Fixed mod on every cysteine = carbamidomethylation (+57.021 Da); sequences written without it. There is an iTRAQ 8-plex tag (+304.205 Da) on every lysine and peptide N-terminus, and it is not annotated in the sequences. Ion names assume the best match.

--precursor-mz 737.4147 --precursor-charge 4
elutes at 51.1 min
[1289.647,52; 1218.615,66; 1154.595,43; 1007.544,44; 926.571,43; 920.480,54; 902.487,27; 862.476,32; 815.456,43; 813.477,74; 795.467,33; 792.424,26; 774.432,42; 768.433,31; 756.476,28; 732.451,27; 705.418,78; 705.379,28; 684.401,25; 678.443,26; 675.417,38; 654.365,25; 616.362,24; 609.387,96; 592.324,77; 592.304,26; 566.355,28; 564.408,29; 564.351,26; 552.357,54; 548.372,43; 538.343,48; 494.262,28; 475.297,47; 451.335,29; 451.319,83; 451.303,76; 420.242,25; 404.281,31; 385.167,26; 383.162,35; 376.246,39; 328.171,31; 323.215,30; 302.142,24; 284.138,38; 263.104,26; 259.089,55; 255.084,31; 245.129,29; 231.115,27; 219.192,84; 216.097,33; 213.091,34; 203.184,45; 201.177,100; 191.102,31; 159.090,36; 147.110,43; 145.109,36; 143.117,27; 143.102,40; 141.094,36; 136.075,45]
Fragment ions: [(609.39, "y3"), (451.32, "y1"), (705.42, "b4"), (592.32, "b3"), (813.48, "y5"), (1218.62, "b9-H2O"), (552.36, "y2"), (1289.65, "b10-H2O"), (1007.54, "b7"), (926.57, "y6"), (774.43, "b5-H2O"), (376.25, "b1"), (795.47, "y5-H2O"), (902.49, "b6-H2O")]
Sequence: ASEISQSQTAVIGPFTVLGFGTK
Confidence: 0.90
Modified residues: only the fixed ones | Calculated mass: 2945.6323 Da | Precursor mass error: -0.9 ppm | Matched intensity: 31% | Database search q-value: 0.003 | From protein: Translation initiation factor eIF2B subunit epsilon (Ahy_A06g027457, A0A445CNQ1) | Residues: 341-363 | Species: Arachis hypogaea | Observed mass: 2945.630 Da

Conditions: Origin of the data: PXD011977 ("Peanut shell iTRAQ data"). This sample is of Arachis hypogaea origin. Sample conditions: run type: fraction series; material: shell; extract: high-pH reversed-phase peptide fraction; itraq channels: mixed treatment conditions. Cleaved with trypsin. Spectra from TripleTOF 5600.